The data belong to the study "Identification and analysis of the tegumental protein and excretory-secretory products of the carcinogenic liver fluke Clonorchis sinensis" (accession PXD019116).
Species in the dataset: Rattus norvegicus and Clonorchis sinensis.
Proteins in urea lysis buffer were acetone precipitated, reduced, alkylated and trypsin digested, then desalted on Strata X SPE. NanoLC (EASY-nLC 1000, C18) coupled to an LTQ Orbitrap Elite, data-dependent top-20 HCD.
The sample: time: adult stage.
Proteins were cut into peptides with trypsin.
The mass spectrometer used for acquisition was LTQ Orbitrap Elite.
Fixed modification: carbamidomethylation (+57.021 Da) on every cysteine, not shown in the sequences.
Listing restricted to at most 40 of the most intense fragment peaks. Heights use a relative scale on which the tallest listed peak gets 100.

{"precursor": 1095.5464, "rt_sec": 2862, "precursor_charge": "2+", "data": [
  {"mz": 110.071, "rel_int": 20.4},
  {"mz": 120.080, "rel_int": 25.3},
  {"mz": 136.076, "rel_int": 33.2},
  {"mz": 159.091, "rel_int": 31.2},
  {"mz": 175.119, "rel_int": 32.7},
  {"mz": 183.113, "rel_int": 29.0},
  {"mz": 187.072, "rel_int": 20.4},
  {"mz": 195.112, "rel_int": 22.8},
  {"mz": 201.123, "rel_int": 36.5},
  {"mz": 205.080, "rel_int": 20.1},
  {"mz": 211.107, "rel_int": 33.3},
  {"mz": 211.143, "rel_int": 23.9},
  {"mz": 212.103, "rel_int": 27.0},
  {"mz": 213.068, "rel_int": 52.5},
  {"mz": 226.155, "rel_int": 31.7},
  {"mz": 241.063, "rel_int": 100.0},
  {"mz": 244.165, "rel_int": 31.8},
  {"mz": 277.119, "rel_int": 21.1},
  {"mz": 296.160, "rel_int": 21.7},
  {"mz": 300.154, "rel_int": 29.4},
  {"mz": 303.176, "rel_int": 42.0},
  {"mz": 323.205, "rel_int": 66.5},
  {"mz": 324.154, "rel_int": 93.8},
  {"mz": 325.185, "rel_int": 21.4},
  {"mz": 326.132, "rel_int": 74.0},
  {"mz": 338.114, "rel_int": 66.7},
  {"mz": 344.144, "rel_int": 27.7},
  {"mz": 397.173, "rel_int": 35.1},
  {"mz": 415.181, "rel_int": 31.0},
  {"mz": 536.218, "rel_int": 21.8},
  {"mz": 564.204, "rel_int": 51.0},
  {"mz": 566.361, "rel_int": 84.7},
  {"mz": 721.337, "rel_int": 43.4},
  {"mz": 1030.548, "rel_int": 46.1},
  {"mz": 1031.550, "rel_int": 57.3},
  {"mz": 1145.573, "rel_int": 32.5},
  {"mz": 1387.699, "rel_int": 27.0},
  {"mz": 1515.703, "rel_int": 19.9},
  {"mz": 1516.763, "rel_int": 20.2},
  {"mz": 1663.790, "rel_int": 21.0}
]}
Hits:
- EVDALFEELNPLVSTTEQR, probability 90%
Molecular formula: C95H152N24O35 | Calculated mass: 2189.0852 Da | Backbone bonds with an ion: 5 of 18 | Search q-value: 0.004 | From protein: Myoglobin (CSKR_112293, Q8T6J8) | Organism: Clonorchis sinensis | Observed mass: 2189.078 Da | Stretches of unproven order: E1-D3, L5-N10, P11-E17
Assigned peaks:
175.119 y1+
303.176 y2+
1030.548 y9+
344.144 b3+
415.181 b4+
211.107 b2-H2O+
326.132 b3-H2O+
397.173 b4-H2O+
201.123 a2+
300.154 int DAL
325.185 int LNP
120.080 immonium F
1031.550 y9+ isotope